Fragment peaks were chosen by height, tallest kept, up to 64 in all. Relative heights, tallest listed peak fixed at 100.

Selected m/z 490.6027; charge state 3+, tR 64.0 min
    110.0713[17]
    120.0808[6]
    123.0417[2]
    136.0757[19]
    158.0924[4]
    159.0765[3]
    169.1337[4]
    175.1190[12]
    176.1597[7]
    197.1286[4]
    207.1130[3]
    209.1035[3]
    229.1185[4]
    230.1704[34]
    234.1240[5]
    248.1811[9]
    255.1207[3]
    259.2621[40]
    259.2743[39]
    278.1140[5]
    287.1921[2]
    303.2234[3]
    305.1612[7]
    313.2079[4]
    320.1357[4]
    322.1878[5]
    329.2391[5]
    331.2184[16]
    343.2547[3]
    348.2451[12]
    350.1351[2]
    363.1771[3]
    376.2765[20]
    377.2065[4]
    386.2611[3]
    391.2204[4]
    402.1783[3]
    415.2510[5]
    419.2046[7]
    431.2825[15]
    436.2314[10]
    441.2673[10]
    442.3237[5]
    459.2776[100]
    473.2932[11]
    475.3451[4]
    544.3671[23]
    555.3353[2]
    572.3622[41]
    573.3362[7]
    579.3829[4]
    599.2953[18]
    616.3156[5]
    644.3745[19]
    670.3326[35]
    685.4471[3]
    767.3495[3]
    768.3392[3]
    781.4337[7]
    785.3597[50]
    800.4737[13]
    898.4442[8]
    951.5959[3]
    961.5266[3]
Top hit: (tmt)-TQILDAYNFR - high
PTMs: a TMT 6/10/11-plex tag on the N-terminus | Error: -1.0 ppm | Bonds covered: 9 of 9 | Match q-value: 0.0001 | Source protein: Putative NAD(P)H nitroreductase YfkO (yfkO, O34475) | Organism: Bacillus subtilis
Peak annotations: immonium F at 120.0808, immonium Y at 136.0757, y1-17 at 158.0924, y1 at 175.1190, internal LD at 229.1185, cleaved tag at 230.1704, internal YN at 278.1140, a1 at 303.2234, y2-17 at 305.1612, y2 at 322.1878, b1 at 331.2184, internal DAY at 350.1351, y3-17 at 419.2046, a2 at 431.2825, y3 at 436.2314, b2-18 at 441.2673, b2 at 459.2776, a3 at 544.3671, b3-17 at 555.3353, b3 at 572.3622, y4 at 599.2953, y5 at 670.3326, b4 at 685.4471, y6-18 at 767.3495, y6-17 at 768.3392, y6 at 785.3597, b5 at 800.4737, y7 at 898.4442

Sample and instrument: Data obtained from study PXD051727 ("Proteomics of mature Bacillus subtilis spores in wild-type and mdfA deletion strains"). In terms of species, the sample is from Bacillus subtilis PY79. Experimental condition: strain: PY79; material: mature spores; extract: high pH reversed-phase peptide fraction; fraction: 5. Cleaved with trypsin. For these measurements the instrument was Orbitrap Fusion.